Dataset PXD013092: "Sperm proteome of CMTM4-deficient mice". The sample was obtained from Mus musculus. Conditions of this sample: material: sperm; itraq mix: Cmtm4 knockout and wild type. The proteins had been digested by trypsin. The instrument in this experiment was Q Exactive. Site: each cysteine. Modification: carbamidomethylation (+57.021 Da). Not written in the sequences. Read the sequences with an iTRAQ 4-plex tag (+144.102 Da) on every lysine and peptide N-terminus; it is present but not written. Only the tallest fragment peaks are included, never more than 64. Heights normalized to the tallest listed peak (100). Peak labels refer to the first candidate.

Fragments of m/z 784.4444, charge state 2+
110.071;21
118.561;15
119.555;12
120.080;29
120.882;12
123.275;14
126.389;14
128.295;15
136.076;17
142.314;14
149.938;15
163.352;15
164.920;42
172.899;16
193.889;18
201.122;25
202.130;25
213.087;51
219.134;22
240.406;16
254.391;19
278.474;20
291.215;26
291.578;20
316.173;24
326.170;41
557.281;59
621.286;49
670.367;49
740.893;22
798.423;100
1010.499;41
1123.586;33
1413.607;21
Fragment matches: y2-18 = 201.122 | b1 = 202.130 | int. PD = 213.087 | y2 = 219.134 | b2 = 316.173 | int. PDL = 326.170 | b5 = 557.281 | b6 = 670.367 | b7 = 798.423 | b9 = 1010.499 | b10 = 1123.586
Suggested sequence: GNPSGIQPDLLISL
P(correct): 99%
Competing matches: none close
PTMs: only the fixed ones; Formula: C67[13C]3H118N17[15N]O22; Calculated monoisotopic mass: 1566.8739 Da; Share of listed intensity explained: 50%; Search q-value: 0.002; Taxon: Mus musculus